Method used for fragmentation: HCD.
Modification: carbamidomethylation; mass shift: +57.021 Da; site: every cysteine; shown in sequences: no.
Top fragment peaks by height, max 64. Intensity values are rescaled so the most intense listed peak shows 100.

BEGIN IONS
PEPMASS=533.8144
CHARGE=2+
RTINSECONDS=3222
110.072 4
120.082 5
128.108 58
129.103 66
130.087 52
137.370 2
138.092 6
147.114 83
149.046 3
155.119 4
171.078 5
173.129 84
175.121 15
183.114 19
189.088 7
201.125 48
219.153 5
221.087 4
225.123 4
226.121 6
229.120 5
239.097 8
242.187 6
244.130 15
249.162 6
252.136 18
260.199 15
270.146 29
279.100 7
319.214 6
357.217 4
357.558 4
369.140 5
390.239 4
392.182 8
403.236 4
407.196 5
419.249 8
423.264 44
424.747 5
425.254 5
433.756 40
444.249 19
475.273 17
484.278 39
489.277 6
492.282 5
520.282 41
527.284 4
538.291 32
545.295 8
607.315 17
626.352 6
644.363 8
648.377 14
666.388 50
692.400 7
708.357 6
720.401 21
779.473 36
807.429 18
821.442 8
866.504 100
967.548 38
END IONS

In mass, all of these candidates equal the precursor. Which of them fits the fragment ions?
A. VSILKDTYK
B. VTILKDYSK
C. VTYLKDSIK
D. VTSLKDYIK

D fits best.

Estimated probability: 0.99
What each peak is: 866.50: y7, 173.13: a2, 147.11: y1, 129.10: y1-H2O, 130.09: y1-NH3, 666.39: y5, 201.13: b2, 423.26: y3, 520.28: y4-H2O, 433.76: y7++, 484.28: y8++, 967.55: y8, 779.47: y6, 538.29: y4, 270.15: b3-H2O, 183.11: b2-H2O, 444.25: internal SLKD, 807.43: b7, 475.27: y8-H2O++, 244.13: internal KD, 260.20: y2, 648.38: y5-H2O, 644.36: b6, 392.18: internal DYI, 279.10: internal DY, 189.09: internal TS, 626.35: b6-H2O, 242.19: y2-H2O, 407.20: internal KDY, 171.08: internal TS-H2O, 424.75: y7-H2O++, 390.24: y6++, 357.22: internal LKD